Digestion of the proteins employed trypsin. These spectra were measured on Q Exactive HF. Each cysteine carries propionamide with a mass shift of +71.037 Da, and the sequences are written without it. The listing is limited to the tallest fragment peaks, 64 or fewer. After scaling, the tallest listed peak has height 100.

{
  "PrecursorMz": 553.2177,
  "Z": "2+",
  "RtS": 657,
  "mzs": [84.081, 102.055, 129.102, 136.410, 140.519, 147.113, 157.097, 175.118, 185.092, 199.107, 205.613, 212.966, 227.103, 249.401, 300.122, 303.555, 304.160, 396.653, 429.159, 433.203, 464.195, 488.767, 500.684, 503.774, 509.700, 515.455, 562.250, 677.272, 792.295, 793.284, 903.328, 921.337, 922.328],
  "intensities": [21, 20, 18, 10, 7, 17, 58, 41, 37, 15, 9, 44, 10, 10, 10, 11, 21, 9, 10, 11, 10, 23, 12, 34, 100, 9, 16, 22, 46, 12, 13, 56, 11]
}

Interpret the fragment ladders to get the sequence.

The precursor sits at m/z 553.2177 with charge 2+, so the neutral mass is 1104.421 Da.

y ladder from the C-terminus, baseline water + proton = 19.018:
y1 175.118: +156.100 = R
y2 304.160: +129.042 = E
y3 433.203: +129.043 = E
y4 562.250: +129.047 = E
y5 677.272: +115.022 = D
y6 792.295: +115.023 = D
y7 921.337: +129.042 = E
Going from the last y ion to the whole peptide (MH+): 184.09 = a gap (could be P + S, in either order)

b fragments, read from the N-terminus, starting with one proton (1.007):
b2 185.092: +184.085 = a gap (could be P + S, in either order)
b4 429.159: +244.067 = a gap (could be D + E, in either order)

What the steps support is [184.085]EDDEEER; they leave the rest open.

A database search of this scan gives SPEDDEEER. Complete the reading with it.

SP weighs 184.085, for the gap of 184.085.
The whole peptide comes to 1104.421 Da, against 1104.421 measured.

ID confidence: 99%
Labelled peaks:
* 102.055 = immonium E
* 157.097 = a2
* 175.118 = y1
* 185.092 = b2
* 199.107 = int. PE-CO
* 227.103 = int. PE
* 304.160 = y2
* 396.653 = y6 2+
* 429.159 = b4
* 433.203 = y3
* 509.700 = y8 2+
* 562.250 = y4
* 677.272 = y5
* 792.295 = y6
* 903.328 = y7-H2O
* 921.337 = y7